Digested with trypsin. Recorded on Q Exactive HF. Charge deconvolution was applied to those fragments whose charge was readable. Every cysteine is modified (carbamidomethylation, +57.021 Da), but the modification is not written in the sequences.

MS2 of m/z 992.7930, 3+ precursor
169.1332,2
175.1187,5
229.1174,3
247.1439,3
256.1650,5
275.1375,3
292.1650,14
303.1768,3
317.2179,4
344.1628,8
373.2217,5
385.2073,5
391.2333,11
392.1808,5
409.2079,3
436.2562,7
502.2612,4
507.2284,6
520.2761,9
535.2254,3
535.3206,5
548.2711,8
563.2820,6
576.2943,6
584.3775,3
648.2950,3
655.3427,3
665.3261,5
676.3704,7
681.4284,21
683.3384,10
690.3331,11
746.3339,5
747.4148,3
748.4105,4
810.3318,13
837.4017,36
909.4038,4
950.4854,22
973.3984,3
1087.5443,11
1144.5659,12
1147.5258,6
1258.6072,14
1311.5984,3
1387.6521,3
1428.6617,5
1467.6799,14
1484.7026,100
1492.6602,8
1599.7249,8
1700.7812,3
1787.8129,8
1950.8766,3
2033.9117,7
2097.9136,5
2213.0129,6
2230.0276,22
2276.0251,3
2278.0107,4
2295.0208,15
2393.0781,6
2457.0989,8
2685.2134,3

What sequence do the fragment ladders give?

Precursor m/z 992.7930, charge 3+, neutral mass 2975.357 Da.

y ions: C-terminus first, starting mass water plus a proton (19.018):
y1 175.1187: +156.1009 = R
y2 303.1768: +128.0581 = Q
y4 576.2943: +273.1175 = perhaps C(+57.02) + L/I, or S + W (order unknown)
y5 690.3331: +114.0388 = N
y6 837.4017: +147.0686 = F
y7 950.4854: +113.0837 = L/I
y8 1087.5443: +137.0589 = H
y9 1144.5659: +57.0216 = G
y10 1258.6072: +114.0413 = N
y11 1387.6521: +129.0449 = E
y12 1484.7026: +97.0505 = P
y13 1599.7249: +115.0223 = D
y14 1700.7812: +101.0563 = T
y15 1787.8129: +87.0317 = S
y16 1950.8766: +163.0637 = Y
y17 2097.9136: +147.0370 = M(+15.99)
y 2457.0989: +359.1853 = a stretch that the mass alone does not identify
y 2685.2134: +228.1145 = perhaps D + L/I, or E + V (order unknown)
From the last y ion to the intact peptide (MH+): 291.15 = perhaps K + Y (order unknown)

b ladder as read from the N-terminus, with a proton (1.007) as the base:
b2 292.1650: +291.1577 = perhaps K + Y (order unknown)
b3 391.2333: +99.0683 = V
b4 520.2761: +129.0428 = E
b5 683.3384: +163.0623 = Y
b 1492.6602: +809.3218 = a stretch that the mass alone does not identify

From b 683.3384, y 2097.9136 and the neutral mass: 196.12 = perhaps P + V (order unknown)

So far the sequence reads {291.1577}VEY{196.12}M[+15.9949]YSTDPENGHLFN{273.1175}QR, with masses in place of the unread parts. I and L are not distinguished.

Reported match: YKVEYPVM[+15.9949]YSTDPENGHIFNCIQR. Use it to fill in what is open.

- YK: calculated 291.158, observed 291.1577
- PV: calculated 196.121, observed 196.12
- C[+57.0215]I: calculated 273.115, observed 273.1175
Whole peptide: calculated 2975.358 Da, measured 2975.357.

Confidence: 0.99
Annotated peaks: y_1 (175.1187); VE internal (229.1174); b_2-NH3 (275.1375); b_2 (292.1650); y_2 (303.1768); PVM[+15.9949] internal (344.1628); b_3-H2O (373.2217); b_3 (391.2333); VEY internal (392.1808); b_4-H2O (502.2612); YPVM[+15.9949] internal (507.2284); b_4 (520.2761); PENGH internal (535.2254); y_4 (576.2943); a_5 (655.3427); b_5-H2O (665.3261); b_5 (683.3384); y_5 (690.3331); y_6 (837.4017); y_7 (950.4854); y_8 (1087.5443); y_9 (1144.5659); y_19 2+ (1147.5258); y_10 (1258.6072); y_11 (1387.6521); b_12-CH4SO (1428.6617); y_12-NH3 (1467.6799); y_12 (1484.7026); b_12 (1492.6602); y_13 (1599.7249); y_14 (1700.7812); y_15 (1787.8129); y_16 (1950.8766); y_17-CH4SO (2033.9117); y_17 (2097.9136); y_19-CH4SO (2230.0276); y_19-H2O (2276.0251); y_20 (2457.0989); y_22 (2685.2134)